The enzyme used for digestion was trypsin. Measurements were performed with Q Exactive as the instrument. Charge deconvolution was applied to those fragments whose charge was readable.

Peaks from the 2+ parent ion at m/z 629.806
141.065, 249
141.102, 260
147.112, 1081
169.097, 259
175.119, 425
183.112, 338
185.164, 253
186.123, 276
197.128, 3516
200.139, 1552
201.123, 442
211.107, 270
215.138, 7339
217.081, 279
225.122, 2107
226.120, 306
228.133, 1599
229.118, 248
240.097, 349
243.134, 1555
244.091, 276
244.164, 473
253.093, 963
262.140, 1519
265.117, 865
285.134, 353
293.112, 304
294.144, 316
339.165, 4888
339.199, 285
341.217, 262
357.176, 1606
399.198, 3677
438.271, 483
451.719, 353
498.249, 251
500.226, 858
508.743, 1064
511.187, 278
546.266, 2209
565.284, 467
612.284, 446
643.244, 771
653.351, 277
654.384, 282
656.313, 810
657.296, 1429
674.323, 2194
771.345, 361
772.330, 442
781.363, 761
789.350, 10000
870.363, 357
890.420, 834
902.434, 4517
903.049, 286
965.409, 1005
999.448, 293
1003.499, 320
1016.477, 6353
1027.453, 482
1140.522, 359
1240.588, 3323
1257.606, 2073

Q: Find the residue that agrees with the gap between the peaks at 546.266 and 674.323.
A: For a gap of 128.057, the match is glutamine (Q), with residue mass 128.059.

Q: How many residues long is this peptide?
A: Peptide length = 10 residues.

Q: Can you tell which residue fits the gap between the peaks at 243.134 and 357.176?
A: Observed 114.042, residue mass 114.043, matched to asparagine (N).

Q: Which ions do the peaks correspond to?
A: 147.112 y1, 200.139 internal LN-CO, 201.123 internal LD-CO, 215.138 a2, 225.122 b2-H2O, 228.133 internal LN, 229.118 internal LD, 243.134 b2, 244.091 internal DQ, 253.093 internal HD, 262.140 y2, 285.134 internal FH, 339.165 b3-H2O, 341.217 internal LNL, 357.176 b3, 399.198 y3, 451.719 y7 2+, 500.226 y8-NH3 2+, 508.743 y8 2+, 546.266 y4, 565.284 y9 2+, 656.313 y5-H2O, 657.296 y5-NH3, 674.323 y5, 771.345 y6-H2O, 772.330 y6-NH3, 789.350 y6, 902.434 y7, 999.448 y8-NH3, 1016.477 y8

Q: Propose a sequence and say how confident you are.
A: ELNLDQFHDK (0.99)

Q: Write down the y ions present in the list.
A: y1, y2, y3, y4, y5, y6, y7, y8 and y9.

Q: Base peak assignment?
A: The identity of the m/z 789.350 peak is y6: the last 6 residues (DQFHDK), charge 1+.

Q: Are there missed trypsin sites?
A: It has none.